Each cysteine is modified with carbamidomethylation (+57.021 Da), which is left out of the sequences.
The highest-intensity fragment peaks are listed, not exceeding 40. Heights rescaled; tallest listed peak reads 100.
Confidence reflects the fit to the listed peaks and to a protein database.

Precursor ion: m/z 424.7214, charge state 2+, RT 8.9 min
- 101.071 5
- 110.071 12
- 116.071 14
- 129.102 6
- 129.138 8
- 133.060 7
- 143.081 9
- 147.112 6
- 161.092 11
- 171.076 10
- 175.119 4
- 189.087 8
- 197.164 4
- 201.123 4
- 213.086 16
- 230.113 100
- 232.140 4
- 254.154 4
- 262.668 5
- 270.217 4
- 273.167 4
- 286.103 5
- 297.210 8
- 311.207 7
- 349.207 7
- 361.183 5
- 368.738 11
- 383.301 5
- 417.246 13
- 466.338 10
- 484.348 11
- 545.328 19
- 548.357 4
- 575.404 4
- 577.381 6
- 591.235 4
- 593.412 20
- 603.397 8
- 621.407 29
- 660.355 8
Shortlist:
1. STDPVTTK (confidence 0.99)
PTMs: none; Elemental formula: C35H61N9O15; Calculated mass: 847.4287 Da; Precursor error: -0.5 ppm; Explained intensity: 20%; Bond coverage: 4 of 7; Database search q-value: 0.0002; Protein: Protein PRRC2C (PRRC2C, Q9Y520); Position in protein: 2149-2156; Taxon: Homo sapiens
Marked peaks: 147.11 [y1+]; 349.21 [y3+]; 545.33 [y5+]; 273.17 [y5++]; 660.36 [y6+]; 189.09 [b2+]; 129.10 [y1-H2O+]; 171.08 [b2-H2O+]; 286.10 [b3-H2O+]; 161.09 [a2+]

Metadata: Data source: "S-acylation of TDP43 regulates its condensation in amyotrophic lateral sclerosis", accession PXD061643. Sample origin: Homo sapiens. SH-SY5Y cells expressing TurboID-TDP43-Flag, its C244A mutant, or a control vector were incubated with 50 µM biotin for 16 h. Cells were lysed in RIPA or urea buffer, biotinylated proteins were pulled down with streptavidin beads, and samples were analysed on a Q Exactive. Experimental condition: strain: SH-SY5Y; material: cells; genotype: TurboID-TDP43 C244A mutant; extract: streptavidin pull-down. Proteins were digested with trypsin. The instrument in this experiment was Q Exactive; ions were fragmented by HCD.